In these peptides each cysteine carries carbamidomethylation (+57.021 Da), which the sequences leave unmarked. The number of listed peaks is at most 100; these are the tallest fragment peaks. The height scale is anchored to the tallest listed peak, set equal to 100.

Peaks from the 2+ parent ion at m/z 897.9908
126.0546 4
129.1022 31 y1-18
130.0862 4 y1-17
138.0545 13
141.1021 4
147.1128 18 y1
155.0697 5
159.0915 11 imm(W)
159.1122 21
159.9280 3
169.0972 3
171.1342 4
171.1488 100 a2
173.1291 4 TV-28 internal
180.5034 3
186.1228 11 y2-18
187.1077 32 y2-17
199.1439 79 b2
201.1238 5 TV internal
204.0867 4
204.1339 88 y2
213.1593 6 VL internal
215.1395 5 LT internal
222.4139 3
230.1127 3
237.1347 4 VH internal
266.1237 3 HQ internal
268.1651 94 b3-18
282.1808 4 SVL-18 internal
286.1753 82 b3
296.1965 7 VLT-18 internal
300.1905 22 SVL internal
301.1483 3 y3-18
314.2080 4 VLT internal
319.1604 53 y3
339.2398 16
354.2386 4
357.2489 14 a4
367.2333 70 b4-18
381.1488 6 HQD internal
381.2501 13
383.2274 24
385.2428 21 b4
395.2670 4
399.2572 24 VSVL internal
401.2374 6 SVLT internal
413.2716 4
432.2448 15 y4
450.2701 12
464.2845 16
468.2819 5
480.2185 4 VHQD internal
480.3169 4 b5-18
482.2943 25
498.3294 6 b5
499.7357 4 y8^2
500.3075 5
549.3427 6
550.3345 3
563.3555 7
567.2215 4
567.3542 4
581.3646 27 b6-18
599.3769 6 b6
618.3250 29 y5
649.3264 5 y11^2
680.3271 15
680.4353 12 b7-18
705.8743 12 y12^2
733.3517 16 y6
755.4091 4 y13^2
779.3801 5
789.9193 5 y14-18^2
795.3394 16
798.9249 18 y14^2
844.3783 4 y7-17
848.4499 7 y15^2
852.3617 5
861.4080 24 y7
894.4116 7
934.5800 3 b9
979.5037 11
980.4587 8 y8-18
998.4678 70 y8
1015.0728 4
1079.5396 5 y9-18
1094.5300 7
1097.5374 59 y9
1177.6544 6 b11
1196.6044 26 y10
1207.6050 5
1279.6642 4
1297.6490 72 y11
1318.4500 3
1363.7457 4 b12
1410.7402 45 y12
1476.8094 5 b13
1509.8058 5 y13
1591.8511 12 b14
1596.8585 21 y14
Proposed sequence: VVSVLTVVHQDWLN[Deamidated]GK, 99%
Mods: deamidation on N14
Elemental formula: C82H131N21O24
Calculated mass: 1793.9676 Da
Precursor mass error: -0.3 ppm
Share of listed intensity explained: 82%
Bonds covered: 15 of 15
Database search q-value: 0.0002
Source protein: Immunoglobulin heavy constant gamma 2 (IGHG2, P01859)
Location: 181-196
Taxon: Homo sapiens

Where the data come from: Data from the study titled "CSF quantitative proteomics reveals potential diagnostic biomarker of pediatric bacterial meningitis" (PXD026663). Source organism: Homo sapiens. Sample conditions: material: cerebrospinal fluid. Proteolytic enzyme: trypsin. The mass spectrometer used for acquisition was Q Exactive. Where isotope peaks gave a fragment's charge, it was converted to its singly charged m/z.